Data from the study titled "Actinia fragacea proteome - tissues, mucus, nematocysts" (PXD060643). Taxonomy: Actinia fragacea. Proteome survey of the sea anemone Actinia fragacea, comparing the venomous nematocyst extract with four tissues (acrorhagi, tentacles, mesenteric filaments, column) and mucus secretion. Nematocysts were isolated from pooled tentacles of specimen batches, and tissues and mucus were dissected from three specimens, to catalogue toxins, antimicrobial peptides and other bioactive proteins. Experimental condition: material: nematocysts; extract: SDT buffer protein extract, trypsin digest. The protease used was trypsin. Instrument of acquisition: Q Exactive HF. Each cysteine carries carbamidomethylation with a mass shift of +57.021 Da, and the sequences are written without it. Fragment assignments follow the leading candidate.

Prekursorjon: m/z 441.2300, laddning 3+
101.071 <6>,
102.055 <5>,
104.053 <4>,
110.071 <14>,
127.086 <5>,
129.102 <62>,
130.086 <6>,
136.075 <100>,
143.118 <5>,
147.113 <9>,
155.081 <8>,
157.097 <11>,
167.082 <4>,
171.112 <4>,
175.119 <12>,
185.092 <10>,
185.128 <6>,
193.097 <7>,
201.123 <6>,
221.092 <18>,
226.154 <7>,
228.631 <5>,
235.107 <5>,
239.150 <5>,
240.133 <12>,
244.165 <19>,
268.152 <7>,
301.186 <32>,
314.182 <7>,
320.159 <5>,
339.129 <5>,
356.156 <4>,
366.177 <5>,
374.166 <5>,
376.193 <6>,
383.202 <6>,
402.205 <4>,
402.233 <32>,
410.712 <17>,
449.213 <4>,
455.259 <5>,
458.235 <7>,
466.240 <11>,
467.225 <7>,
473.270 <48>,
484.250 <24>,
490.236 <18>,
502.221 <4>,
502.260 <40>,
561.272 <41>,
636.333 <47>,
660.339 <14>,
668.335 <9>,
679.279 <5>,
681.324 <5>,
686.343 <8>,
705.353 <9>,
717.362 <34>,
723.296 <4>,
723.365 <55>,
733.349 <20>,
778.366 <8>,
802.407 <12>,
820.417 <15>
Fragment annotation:
* 147.113 = y1 +K
* 244.165 = y2 +P
* 301.186 = y3 +G
* 402.233 = y4 +T
* 473.270 = y5 +A
* 636.333 = y6 +Y
* 723.365 = y7 +S
* 820.417 = y8 +P
* 410.712 = y8++
* 314.182 = b3 +KQG
* 502.260 = b5 +ST
* 686.343 = b7 +PS
* 129.102 = y1-H2O
* 130.086 = y1-NH3
* 226.154 = y2-H2O
* 455.259 = y5-H2O
* 705.353 = y7-H2O
* 802.407 = y8-H2O
* 239.150 = b2-H2O
* 240.133 = b2-NH3
* 383.202 = b4-H2O
* 484.250 = b5-H2O
* 668.335 = b7-H2O
* 127.086 = internal GP-CO
* 155.081 = internal GP
* 157.097 = internal PS-CO
* 167.082 = internal PS-H2O
* 185.092 = internal PS
* 235.107 = internal YA
* 374.166 = internal QGST
* 101.071 = immonium Q
* 136.075 = immonium Y
Putative peptide: KQGSTPSYATGPK
Match confidence: 0.99
PTMs: none; Error: +0.6 ppm; Intensity explained: 68%; Bonds covered: 9 of 12; Protein: Metalloendopeptidase (LOC116288656, A0A6P8H7W8); Order not shown by the fragments: K1-G3, S4-T5